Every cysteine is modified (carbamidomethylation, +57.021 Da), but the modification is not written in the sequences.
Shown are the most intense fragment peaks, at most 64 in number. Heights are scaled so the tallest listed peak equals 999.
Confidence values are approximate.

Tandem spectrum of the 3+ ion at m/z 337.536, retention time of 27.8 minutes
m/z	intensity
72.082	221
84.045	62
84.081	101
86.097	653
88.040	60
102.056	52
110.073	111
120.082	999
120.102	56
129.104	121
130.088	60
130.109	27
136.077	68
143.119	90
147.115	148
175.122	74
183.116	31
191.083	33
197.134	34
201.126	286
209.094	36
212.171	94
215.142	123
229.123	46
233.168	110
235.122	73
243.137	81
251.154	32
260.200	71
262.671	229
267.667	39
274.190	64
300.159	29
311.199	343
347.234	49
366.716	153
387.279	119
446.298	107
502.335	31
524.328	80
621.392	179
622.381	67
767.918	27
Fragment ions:
175.122,y1
274.190,y2
387.279,y3
524.328,y4
262.671,y4(2+)
621.392,y5
311.199,y5(2+)
366.716,y6-18(2+)
233.168,a2
215.142,int. LE-28
235.122,int. PH
243.137,int. LE
251.154,int. HL
72.082,imm. V
84.045,imm. E-18
86.097,imm. L/I
102.056,imm. E
110.073,imm. H
120.082,imm. F
Matches:
- FLEPHLVR, 0.98
Intensity explained: 69% | Bond coverage: 5 of 7 | Protein match: Nuclear pore complex protein Nup155 (NUP155, O75694) | Position in protein: 1059-1066 | Protein's organism: Homo sapiens | Order not shown by the fragments: F1-E3

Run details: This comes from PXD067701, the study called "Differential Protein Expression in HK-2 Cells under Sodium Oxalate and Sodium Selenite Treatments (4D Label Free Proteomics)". Sample source (organism): Homo sapiens. Peptides were generated by digestion with trypsin. Data were collected with HCD fragmentation on Q Exactive.